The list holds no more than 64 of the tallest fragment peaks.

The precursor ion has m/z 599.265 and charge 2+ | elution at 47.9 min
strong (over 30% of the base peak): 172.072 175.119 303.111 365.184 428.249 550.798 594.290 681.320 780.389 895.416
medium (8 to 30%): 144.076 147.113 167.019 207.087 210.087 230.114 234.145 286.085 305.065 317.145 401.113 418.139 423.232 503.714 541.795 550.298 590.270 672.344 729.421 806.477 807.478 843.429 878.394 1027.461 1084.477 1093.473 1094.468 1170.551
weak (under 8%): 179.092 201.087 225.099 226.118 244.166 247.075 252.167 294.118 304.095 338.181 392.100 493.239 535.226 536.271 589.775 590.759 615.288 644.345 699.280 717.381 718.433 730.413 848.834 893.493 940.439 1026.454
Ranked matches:
- NGMDVSTQMSK - 99%
Modifications: none; Chemical formula: C46H80N14O19S2; Backbone bonds with an ion: 9 of 10; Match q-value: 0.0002; Protein's organism: Rattus norvegicus
Fragment annotation: 681.320 -> y6, 895.416 -> y8, 172.072 -> b2, 780.389 -> y7, 303.111 -> b3, 365.184 -> y3, 594.290 -> y5, 234.145 -> y2, 286.085 -> b3-NH3, 147.113 -> y1, 144.076 -> a2, 401.113 -> b4-NH3, 317.145 -> internal STQ, 878.394 -> y8-NH3, 418.139 -> b4, 230.114 -> internal TQ, 304.095 -> internal GMD, 1026.454 -> y9, 247.075 -> internal MD, 493.239 -> y4

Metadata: The sample under study is from Rattus norvegicus. Sample details: material: beta cell line (insulinoma cells); extract: anti-FLAG co-immunoprecipitate, on-bead tryptic digest. The sample was digested using trypsin. The spectra come from Q Exactive, and fragmentation was by HCD.